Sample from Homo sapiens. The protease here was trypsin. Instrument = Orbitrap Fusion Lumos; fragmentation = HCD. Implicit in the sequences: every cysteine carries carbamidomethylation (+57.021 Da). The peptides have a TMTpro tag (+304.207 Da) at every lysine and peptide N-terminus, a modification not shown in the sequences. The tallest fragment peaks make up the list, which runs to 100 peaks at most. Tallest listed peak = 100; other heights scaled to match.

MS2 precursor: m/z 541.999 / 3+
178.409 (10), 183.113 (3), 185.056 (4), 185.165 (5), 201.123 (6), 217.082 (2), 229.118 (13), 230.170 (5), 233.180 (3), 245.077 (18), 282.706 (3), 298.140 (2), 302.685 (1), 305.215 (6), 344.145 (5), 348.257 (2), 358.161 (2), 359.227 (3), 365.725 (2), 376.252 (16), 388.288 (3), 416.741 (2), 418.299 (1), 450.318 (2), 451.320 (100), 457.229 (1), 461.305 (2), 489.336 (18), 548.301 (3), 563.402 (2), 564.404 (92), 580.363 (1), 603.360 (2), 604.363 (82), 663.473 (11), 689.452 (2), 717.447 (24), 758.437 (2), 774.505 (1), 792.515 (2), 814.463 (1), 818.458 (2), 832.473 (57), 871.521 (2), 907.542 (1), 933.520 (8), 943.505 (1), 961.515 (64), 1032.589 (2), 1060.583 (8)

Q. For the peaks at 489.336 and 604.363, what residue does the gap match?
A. The interval measures 115.027 and matches aspartate (D), residue mass 115.027.

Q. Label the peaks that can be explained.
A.
201.12: internal-LD-CO
217.08: internal-DE-CO
229.12: internal-LD
245.08: internal-DE
282.71: y2++
305.22: tag ion
344.15: internal-DLD
348.26: a1
358.16: internal-LDE
376.25: b1
451.32: y1
457.23: internal-LDLD
489.34: b2
564.40: y2
604.36: b3
663.47: y3
689.45: a4
717.45: b4
774.51: y4-H2O
792.52: y4
814.46: b5-H2O
832.47: b5
907.54: y5
933.52: a6
943.51: b6-H2O
961.52: b6
1032.59: a7
1060.58: b7

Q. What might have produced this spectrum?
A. ALDLDEVIK - 99%

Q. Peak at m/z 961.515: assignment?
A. The m/z 961.515 peak is b6, meaning the first 6 residues (ALDLDE), charge 1+.

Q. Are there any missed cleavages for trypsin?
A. The peptide contains none.

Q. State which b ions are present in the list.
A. b1, b2, b3, b4, b5, b6 and b7.